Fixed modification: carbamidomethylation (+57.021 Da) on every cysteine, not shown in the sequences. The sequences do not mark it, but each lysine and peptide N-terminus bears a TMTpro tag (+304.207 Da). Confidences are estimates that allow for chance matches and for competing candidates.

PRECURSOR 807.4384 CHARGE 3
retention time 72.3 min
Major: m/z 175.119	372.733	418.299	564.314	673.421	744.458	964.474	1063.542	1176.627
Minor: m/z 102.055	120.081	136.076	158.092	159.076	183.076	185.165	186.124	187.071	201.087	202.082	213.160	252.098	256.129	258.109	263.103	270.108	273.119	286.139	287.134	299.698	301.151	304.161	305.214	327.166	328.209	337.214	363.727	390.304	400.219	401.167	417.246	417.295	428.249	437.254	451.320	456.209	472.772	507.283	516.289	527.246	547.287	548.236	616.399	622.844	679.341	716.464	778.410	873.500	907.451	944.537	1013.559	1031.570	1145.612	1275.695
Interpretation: IPTGAEASNVLVGEVDFLER (confidence 99%)
Modified residues: only the fixed ones; Monoisotopic mass: 2419.2919 Da; Precursor mass error: +0.6 ppm; Cleavages seen: 18 of 19; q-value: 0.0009; From protein: Sodium bicarbonate cotransporter 3 (SLC4A7, Q9Y6M7); Taxon: Homo sapiens; Neutral mass: 2419.293 Da
Annotated peaks:
m/z 418.299: b1
m/z 964.474: y8
m/z 564.314: y4
m/z 744.458: b5
m/z 673.421: b4
m/z 1063.542: y9
m/z 1176.627: y10
m/z 175.119: y1
m/z 873.500: b6
m/z 102.055: immonium E
m/z 616.399: b3
m/z 456.209: internal-PTGAE
m/z 390.304: a1
m/z 778.410: y6
m/z 201.087: internal-AE
m/z 202.082: internal-SN
m/z 305.214: cleaved tag
m/z 679.341: y5
m/z 120.081: immonium F
m/z 944.537: b7
m/z 1145.612: b9
m/z 907.451: y7
m/z 258.109: internal-GAE
m/z 185.165: internal-VL-CO
m/z 1013.559: b8-H2O
m/z 304.161: y2
m/z 527.246: internal-PTGAEA
m/z 301.151: internal-SNV
m/z 187.071: internal-GE
m/z 417.246: y3
m/z 1275.695: y11
m/z 213.160: internal-VL
m/z 286.139: internal-VGE
m/z 327.166: internal-PTGA
m/z 159.076: internal-TG
m/z 287.134: y2-NH3
m/z 256.129: internal-PTG
m/z 183.076: internal-AE-H2O
m/z 273.119: internal-ASN
m/z 263.103: internal-DF
m/z 158.092: y1-NH3
m/z 400.219: y3-NH3
m/z 401.167: internal-GEVD
m/z 716.464: a5
m/z 1031.570: b8
m/z 547.287: y4-NH3

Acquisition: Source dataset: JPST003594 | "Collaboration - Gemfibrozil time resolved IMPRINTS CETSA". Biological source: Homo sapiens. Recorded for this sample: strain: PC3; fraction: 7. Proteolysis was carried out with trypsin. Setup: Q Exactive, HCD.